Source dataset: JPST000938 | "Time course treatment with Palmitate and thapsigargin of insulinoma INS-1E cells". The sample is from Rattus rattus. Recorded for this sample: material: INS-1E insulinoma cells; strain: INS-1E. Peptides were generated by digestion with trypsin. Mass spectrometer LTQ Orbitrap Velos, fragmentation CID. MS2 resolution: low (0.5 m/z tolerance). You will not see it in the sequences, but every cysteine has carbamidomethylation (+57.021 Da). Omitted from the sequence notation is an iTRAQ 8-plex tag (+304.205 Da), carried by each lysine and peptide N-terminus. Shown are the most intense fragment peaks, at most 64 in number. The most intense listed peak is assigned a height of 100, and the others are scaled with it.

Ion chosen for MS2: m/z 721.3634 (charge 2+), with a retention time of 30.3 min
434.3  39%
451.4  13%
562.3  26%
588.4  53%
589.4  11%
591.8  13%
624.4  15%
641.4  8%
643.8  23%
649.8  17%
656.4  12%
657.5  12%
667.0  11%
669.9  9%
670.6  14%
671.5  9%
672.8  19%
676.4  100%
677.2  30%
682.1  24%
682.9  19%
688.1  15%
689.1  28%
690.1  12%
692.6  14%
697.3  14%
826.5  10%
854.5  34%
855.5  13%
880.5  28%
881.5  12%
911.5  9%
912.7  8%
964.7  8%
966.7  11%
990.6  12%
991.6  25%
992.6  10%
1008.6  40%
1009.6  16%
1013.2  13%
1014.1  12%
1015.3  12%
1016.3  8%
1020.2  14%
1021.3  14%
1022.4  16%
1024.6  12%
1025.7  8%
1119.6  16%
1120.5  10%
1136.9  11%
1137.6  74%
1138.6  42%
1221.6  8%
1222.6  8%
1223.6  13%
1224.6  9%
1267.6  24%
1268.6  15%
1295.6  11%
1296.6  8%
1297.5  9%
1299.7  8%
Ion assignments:
588.4 y5
880.5 y7 +YE
1008.6 y8 +Q
434.3 b1 +E
562.3 b2 +Q
854.5 b4 +YE
911.5 b5 +G
1024.6 b6 +L
1267.6 b8 +QD
826.5 a4
589.4 y5 M+1
855.5 b4 M+1
881.5 y7 M+1
1009.6 y8 M+1
1025.7 b6 M+1
1268.6 b8 M+1
Putative IDs:
  EQYEGLQDR 0.99
Modified residues: only the fixed ones | Theoretical neutral mass: 1440.7152 Da | Precursor error: -2.0 ppm | Cleavages seen: 6 of 8 | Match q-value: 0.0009 | Order taken from the database: Y3-E4, Q7-D8